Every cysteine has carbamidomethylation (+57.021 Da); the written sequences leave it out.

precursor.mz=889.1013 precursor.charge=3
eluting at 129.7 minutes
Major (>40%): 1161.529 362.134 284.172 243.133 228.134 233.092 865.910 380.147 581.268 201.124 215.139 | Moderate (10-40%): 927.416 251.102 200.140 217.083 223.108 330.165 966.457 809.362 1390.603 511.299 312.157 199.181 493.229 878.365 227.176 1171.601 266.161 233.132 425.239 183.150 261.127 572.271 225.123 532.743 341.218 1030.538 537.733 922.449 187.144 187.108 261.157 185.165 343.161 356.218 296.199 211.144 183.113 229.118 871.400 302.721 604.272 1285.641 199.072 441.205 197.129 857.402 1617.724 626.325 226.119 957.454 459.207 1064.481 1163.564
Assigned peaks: 183.113 (internal LS-H2O), 199.072 (internal SE-H2O), 199.181 (internal IL-CO), 200.140 (internal LN-CO), 201.124 (internal LS), 215.139 (internal EL-CO), 217.083 (internal SE), 223.108 (a2), 225.123 (internal EL-H2O), 227.176 (internal IL), 228.134 (internal LN), 233.092 (b2-H2O), 243.133 (internal EL), 251.102 (b2), 266.161 (y2-H2O), 284.172 (y2), 312.157 (internal SEL-H2O), 330.165 (internal SEL), 341.218 (internal ILN), 343.161 (internal IND), 356.218 (internal LEL), 362.134 (b3-H2O), 380.147 (b3), 459.207 (internal SELE), 493.229 (b4), 511.299 (y5), 532.743 (y10++), 581.268 (y11++), 626.325 (y6), 809.362 (y15++), 857.402 (y16-NH3++), 865.910 (y16++), 922.449 (y17++), 927.416 (y9), 957.454 (y18-NH3++), 1030.538 (b9-H2O), 1064.481 (y10), 1161.529 (y11), 1390.603 (y13), 1617.724 (y15)
Candidate sequences: {"YSELELSILNINDPHGEDDGAVHK": "confident, 99%"}
Modifications: none
Monoisotopic mass: 2664.2667 Da
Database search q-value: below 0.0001
From protein: Uncharacterized helicase C28H8.3 (C28H8.3, Q09475)
Location: 978-1001
Protein's organism: Caenorhabditis elegans
Observed mass: 2664.282 Da

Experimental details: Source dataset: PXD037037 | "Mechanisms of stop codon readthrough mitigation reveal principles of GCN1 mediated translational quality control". Species listed for the study: Caenorhabditis elegans and Homo sapiens. The digestion used trypsin. The measurements used Q Exactive HF as the mass spectrometer and HCD for fragmentation.